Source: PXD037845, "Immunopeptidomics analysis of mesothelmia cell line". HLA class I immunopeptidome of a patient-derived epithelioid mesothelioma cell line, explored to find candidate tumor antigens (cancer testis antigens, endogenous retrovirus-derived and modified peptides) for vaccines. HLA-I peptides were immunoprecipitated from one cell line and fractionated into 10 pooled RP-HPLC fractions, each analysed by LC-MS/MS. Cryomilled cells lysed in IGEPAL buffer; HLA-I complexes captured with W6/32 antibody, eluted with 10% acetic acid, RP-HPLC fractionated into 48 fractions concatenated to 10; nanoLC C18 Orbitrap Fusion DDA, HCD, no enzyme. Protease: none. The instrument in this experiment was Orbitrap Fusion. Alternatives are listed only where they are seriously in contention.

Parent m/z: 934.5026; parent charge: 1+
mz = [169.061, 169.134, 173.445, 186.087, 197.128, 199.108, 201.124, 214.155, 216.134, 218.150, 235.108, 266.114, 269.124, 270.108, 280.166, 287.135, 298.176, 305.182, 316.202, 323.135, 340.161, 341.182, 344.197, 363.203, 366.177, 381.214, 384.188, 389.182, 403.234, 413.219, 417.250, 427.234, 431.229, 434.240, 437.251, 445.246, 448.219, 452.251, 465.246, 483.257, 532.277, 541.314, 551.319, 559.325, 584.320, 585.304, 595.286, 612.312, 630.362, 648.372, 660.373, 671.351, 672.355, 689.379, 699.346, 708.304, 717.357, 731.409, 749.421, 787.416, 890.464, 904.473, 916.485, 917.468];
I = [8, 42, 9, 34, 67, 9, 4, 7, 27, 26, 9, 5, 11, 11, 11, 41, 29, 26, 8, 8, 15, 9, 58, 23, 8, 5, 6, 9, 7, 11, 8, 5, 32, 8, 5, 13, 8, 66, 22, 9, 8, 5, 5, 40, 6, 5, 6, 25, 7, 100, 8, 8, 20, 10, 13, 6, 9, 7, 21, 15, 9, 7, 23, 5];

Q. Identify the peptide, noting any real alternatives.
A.
#1 GQTPVFSKA [very strong]

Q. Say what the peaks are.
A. 648.372 = y6, 197.128 = int PV, 452.251 = y4, 344.197 = int PVF, 169.134 = int PV-CO, 287.135 = b3, 559.325 = int PVFSK, 186.087 = b2, 431.229 = int PVFS, 298.176 = int TPV, 216.134 = int SK, 305.182 = y3, 218.150 = y2, 612.312 = b6-H2O, 363.203 = int FSK, 916.485 = p-H2O, 465.246 = b5-H2O, 749.421 = y7, 699.346 = b7-H2O, 445.246 = int TPVF, 280.166 = int TPV-H2O, 483.257 = b5, 199.108 = int TP, 717.357 = b7, 235.108 = int FS, 434.240 = y4-H2O, 366.177 = b4-H2O, 630.362 = y6-H2O, 731.409 = y7-H2O, 384.188 = b4, 917.468 = p-NH3, 551.319 = y5

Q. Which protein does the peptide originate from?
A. Large ribosomal subunit protein uL5 (RPL11, P62913), residues 45 to 53.

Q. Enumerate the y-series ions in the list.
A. y2, y3, y4, y5, y6 and y7.